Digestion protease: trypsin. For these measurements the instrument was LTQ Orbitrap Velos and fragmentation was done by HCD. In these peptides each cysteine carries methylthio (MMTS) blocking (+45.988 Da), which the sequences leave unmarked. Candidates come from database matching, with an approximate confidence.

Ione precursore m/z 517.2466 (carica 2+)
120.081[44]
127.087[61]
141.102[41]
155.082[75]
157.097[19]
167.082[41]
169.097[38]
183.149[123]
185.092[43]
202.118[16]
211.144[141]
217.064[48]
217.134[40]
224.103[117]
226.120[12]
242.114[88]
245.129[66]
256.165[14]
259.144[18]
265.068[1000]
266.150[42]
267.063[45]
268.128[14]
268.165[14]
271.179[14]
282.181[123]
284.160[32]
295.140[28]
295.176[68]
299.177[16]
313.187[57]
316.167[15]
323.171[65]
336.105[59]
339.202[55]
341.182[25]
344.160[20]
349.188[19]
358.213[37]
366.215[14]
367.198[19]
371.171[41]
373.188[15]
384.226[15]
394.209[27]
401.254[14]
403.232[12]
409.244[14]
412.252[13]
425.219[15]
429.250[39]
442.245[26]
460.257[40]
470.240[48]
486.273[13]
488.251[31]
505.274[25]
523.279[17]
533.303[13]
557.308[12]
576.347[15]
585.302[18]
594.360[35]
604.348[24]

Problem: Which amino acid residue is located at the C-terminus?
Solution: Cysteine [C].

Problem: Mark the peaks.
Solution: 265.068 = y2 | 336.105 = y3 | 155.082 = b2 | 242.114 = b3 | 341.182 = b4 | 488.251 = b5 | 585.302 = b6 | 224.103 = b3-H2O | 323.171 = b4-H2O | 470.240 = b5-H2O | 127.087 = a2 | 313.187 = a4 | 460.257 = a5 | 557.308 = a6 | 141.102 = int(AP-CO) | 157.097 = int(PS-CO) | 167.082 = int(PS-H2O) | 169.097 = int(AP) | 183.149 = int(PL-CO) | 185.092 = int(PS) | 211.144 = int(PL) | 217.134 = int(FP-CO) | 245.129 = int(FP) | 266.150 = int(PSV-H2O) | 282.181 = int(PLA) | 284.160 = int(PSV) | 358.213 = int(FPL) | 429.250 = int(FPLA) | 120.081 = immonium F

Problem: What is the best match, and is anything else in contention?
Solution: GPSVFPLAPC
Confidence: 99%

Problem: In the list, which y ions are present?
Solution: y2 and y3.